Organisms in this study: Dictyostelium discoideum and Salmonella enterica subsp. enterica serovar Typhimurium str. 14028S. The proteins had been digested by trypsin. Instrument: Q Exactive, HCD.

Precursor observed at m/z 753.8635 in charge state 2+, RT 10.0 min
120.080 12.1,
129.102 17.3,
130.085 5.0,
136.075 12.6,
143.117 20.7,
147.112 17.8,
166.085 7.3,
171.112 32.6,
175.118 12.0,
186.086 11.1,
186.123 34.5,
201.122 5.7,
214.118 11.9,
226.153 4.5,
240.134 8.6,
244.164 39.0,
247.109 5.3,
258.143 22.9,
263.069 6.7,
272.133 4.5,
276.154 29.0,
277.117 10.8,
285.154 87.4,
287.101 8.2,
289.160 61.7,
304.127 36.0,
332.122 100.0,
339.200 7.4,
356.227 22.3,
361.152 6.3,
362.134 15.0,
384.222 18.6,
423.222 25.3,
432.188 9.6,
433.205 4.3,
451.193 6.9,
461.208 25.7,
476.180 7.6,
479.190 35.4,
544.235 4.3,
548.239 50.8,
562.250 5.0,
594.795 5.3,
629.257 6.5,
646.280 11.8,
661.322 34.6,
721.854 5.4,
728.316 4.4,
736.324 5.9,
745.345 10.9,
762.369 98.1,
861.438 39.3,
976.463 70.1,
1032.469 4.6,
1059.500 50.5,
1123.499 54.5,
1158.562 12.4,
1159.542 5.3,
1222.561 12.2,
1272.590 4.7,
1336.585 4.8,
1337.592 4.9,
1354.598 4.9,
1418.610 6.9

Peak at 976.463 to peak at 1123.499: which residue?
The spacing of 147.036 matches methionine (M) with oxidation, whose residue mass is 147.035.

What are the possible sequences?
1. VANVM[Oxidation]DVTLSGDNR [0.99]

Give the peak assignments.
762.369: y7; 285.154: b3; 976.463: y9; 289.160: y2; 1123.499: y10; 548.239: y5; 1059.500: y10-64; 861.438: y8; 661.322: y6; 186.123: internal NV-28; 171.112: b2; 461.208: y4; 258.143: internal LSG; 356.227: a4; 143.117: a2; 384.222: b4; 362.134: internal VM[Oxidation]D; 1158.562: y11-64; 1222.561: y11; 175.118: y1; 214.118: internal NV; 646.280: b6; 186.086: internal AN; 745.345: b7; 432.188: internal ANVM[Oxidation]; 240.134: internal LSG-18; 476.180: internal NVM[Oxidation]D; 263.069: internal M[Oxidation]D; 629.257: b6-17; 361.152: internal NVM[Oxidation]; 201.122: internal VT; 247.109: internal VM[Oxidation]; 562.250: y10^2+; 272.133: y2-17

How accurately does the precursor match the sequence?
Since the calculated m/z is 753.8645, the error works out to -1.3 ppm.

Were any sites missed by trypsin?
Missed cleavages: none.